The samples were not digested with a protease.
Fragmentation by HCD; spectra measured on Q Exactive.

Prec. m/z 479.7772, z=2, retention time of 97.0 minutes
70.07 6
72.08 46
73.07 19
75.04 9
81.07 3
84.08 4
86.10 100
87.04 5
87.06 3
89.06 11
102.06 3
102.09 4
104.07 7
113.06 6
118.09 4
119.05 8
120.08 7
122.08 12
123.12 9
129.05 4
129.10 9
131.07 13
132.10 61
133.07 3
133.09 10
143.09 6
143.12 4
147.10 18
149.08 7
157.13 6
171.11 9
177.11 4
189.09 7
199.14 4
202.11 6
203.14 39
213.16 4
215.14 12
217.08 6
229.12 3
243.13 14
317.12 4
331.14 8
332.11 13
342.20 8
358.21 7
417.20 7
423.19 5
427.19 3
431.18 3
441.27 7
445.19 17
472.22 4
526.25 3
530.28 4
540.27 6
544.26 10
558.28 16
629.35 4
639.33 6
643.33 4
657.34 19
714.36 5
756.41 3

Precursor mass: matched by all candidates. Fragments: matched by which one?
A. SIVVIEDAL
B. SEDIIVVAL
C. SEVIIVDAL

Candidate B: SEDIIVVAL. Matched b and y fragment ions: 3 for A, 8 for B and 4 for C.

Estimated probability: 0.99
Matched peaks:
- y1, 132.10
- y2, 203.14
- b2, 217.08
- b3, 332.11
- b4, 445.19
- b5, 558.28
- b6, 657.34
- b7, 756.41
- b4-H2O, 427.19
- b5-H2O, 540.27
- b6-H2O, 639.33
- a2, 189.09
- a4, 417.20
- a5, 530.28
- a6, 629.35
- internal-VA-CO, 143.12
- internal-VA, 171.11
- internal-VV, 199.14
- internal-IV, 213.16
- internal-DI, 229.12
- internal-DII, 342.20
- internal-DIIV, 441.27
- immonium V, 72.08
- immonium L/I, 86.10
- immonium E, 102.06